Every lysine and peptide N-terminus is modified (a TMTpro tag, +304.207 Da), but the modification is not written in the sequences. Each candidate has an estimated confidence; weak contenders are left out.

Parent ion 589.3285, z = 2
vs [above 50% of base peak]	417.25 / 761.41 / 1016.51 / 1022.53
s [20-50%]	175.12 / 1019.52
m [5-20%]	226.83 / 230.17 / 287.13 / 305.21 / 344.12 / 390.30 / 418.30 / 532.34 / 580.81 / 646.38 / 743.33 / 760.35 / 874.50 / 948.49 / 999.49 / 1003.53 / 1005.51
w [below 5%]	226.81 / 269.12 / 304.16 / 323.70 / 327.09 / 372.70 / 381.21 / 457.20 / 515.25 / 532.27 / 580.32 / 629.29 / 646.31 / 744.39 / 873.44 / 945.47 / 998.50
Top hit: INNDLER (99%)
Chemical formula: C43[13C]7H85N13[15N]2O17
Theoretical neutral mass: 1176.6423 Da
Precursor error: +0.1 ppm
Cleavages seen: 6 of 6
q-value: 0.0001
Source protein: Phosphate-specific transport system accessory protein PhoU (phoU, Q6MP49)
Protein positions: 89-95
Neutral mass: 1176.642 Da
Stretches of unproven order: none
Peak annotations: 175.12: y1; 287.13: y2-NH3; 304.16: y2; 305.21: tag ion; 344.12: internal NND; 390.30: a1; 417.25: y3; 418.30: b1; 457.20: internal NNDL; 515.25: y4-NH3; 532.27: y4; 532.34: b2; 580.32: p-H2O^2; 580.81: p-NH3^2; 629.29: y5-NH3; 646.31: y5; 646.38: b3; 743.33: y6-NH3; 744.39: b4-NH3; 760.35: y6; 761.41: b4; 874.50: b5; 1003.53: b6

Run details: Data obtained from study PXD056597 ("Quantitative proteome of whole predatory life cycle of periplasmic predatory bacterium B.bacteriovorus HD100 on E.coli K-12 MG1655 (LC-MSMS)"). Organism: Bdellovibrio bacteriovorus HD100. The sample: strain: HD100 and K-12 MG1655; material: cell pellet; genotype: wild type; medium: Ca/HEPES buffer. The digestion used trypsin. Acquired on Orbitrap Fusion Lumos.